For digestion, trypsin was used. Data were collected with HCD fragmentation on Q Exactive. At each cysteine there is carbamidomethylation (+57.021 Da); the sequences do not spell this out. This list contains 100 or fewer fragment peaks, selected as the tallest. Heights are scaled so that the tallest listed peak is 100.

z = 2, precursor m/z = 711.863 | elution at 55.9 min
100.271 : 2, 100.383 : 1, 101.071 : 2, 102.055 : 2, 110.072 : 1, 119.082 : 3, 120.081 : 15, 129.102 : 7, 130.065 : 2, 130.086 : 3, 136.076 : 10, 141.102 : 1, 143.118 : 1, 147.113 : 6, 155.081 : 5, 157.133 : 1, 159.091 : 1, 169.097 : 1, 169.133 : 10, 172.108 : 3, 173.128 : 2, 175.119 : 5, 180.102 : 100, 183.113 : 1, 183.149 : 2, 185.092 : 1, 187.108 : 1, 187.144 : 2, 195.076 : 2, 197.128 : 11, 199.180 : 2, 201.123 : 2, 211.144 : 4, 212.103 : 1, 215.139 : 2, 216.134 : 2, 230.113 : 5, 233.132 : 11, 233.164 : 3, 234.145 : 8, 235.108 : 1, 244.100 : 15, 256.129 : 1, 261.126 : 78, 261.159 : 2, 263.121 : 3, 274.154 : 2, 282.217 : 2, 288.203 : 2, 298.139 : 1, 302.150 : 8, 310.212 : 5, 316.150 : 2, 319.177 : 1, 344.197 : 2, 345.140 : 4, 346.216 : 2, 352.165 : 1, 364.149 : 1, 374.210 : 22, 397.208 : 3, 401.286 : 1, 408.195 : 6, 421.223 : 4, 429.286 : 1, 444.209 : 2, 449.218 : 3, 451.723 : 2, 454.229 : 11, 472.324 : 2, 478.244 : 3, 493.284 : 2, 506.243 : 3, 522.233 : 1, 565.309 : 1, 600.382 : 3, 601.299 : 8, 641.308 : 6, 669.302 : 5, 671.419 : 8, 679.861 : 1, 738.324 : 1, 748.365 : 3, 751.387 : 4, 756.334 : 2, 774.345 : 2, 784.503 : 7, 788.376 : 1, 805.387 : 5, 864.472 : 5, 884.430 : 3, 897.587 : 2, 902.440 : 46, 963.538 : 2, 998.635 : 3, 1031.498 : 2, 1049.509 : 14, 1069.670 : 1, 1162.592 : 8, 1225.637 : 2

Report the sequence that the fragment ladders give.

The precursor has m/z 711.863 and charge 2+, which gives a neutral mass of 1421.711 Da.

We read the y series from the C-terminus, starting from water plus a proton (19.018):
y1 147.113: +128.095 = K
y2 234.145: +87.032 = S
y3 397.208: +163.063 = Y
y4 454.229: +57.021 = G
y5 601.299: +147.070 = F
y6 748.365: +147.066 = F
y7 805.387: +57.022 = G
y8 902.440: +97.053 = P
y9 1049.509: +147.069 = F
y10 1162.592: +113.083 = L/I
MH+ exceeds the last y ion by 260.13, corresponding to perhaps L/I + M(+15.99), or P + Y (order unknown)

Stepping through the b ions from the N-terminus, beginning from a proton (1.007):
b2 261.126: +260.119 = perhaps L/I + M(+15.99), or P + Y (order unknown)
b3 374.210: +113.084 = L/I

Putting the steps together: [260.119 Da]LFPGFFGYSK. This is not a full sequence. L stands for leucine or isoleucine, which have the same mass.

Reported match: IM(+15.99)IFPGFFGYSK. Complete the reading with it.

IM(+15.99) accounts for the 260.119 gap (calc. 260.119).
The whole peptide comes to 1421.705 Da, against 1421.711 measured.

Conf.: 99%
What each peak is: 147.11: y1, 234.15: y2, 397.21: y3, 454.23: y4, 601.30: y5, 748.37: y6, 805.39: y7, 902.44: y8, 451.72: y8++, 1049.51: y9, 1162.59: y10, 261.13: b2, 374.21: b3, 129.10: y1-H2O, 130.09: y1-NH3, 216.13: y2-H2O, 884.43: y8-H2O, 1031.50: y9-H2O, 197.13: b2-CH4SO, 310.21: b3-CH4SO, 233.13: a2, 346.22: a3, 679.86: p-CH4SO++, 155.08: int PG, 233.16: int IF-CO, 261.16: int IF, 302.15: int FPG, 352.17: int GFF, 408.20: int M(+15.99)IF, 449.22: int FPGF, 506.24: int PGFFG, 669.30: int PGFFGY, 120.08: imm. F, 136.08: imm. Y